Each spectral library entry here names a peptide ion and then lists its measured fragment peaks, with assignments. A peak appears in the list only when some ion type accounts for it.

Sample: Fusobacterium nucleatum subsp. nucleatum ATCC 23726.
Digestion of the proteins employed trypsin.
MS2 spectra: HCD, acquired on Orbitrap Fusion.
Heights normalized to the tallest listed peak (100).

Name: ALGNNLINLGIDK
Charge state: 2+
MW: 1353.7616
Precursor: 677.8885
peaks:
m/z 129.102, intensità 33 = y_1-H2O+
m/z 130.087, intensità 12 = y_1-NH3+
m/z 147.113, intensità 25 = y_1+
m/z 157.134, intensità 100 = a_2+
m/z 172.072, intensità 11 = int(GN)
m/z 185.129, intensità 36 = b_2+
m/z 199.181, intensità 23 = int(LI-CO)
m/z 200.140, intensità 13 = int(NL-CO)
m/z 227.176, intensità 12 = int(LI)
m/z 228.135, intensità 30 = int(NL)
m/z 229.094, intensità 8 = int(NN)
m/z 242.151, intensità 8 = b_3+
m/z 244.130, intensità 9 = y_2-H2O+
m/z 262.141, intensità 47 = y_2+
m/z 285.157, intensità 23 = int(LGN)
m/z 286.115, intensità 14 = int(GNN)
m/z 341.219, intensità 12 = int(NLI)
m/z 375.225, intensità 11 = y_3+
m/z 398.241, intensità 15 = int(INLG)
m/z 399.199, intensità 13 = int(LGNN)
m/z 432.246, intensità 58 = y_4+
m/z 453.211, intensità 19 = b_5-NH3+
m/z 545.331, intensità 36 = y_5+
m/z 566.295, intensità 7 = b_6-NH3+
m/z 577.315, intensità 7 = y_11-NH3++
m/z 642.348, intensità 15 = y_6-NH3+
m/z 659.374, intensità 74 = y_6+
m/z 772.459, intensità 78 = y_7+
m/z 885.543, intensità 24 = y_8+
m/z 999.585, intensità 14 = y_9+
m/z 1153.624, intensità 9 = y_11-NH3+
m/z 1170.649, intensità 24 = y_11+
How sure: confident

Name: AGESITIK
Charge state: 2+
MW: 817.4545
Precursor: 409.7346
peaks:
m/z 101.071, intensità 29 = a_2+
m/z 102.055, intensità 63 = imm. E
m/z 129.066, intensità 38 = b_2+
m/z 129.102, intensità 66 = y_1-H2O+
m/z 130.086, intensità 57 = y_1-NH3+
m/z 147.113, intensità 100 = y_1+
m/z 256.093, intensità 12 = int(GES-H2O)
m/z 258.109, intensità 8 = b_3+
m/z 260.197, intensità 48 = y_2+
m/z 274.104, intensità 15 = int(GES)
m/z 284.161, intensità 27 = int(SIT-H2O)
m/z 302.172, intensità 22 = int(SIT)
m/z 361.245, intensità 47 = y_3+
m/z 474.330, intensità 8 = y_4+
m/z 561.362, intensità 28 = y_5+
m/z 747.426, intensità 14 = y_7+
How sure: confident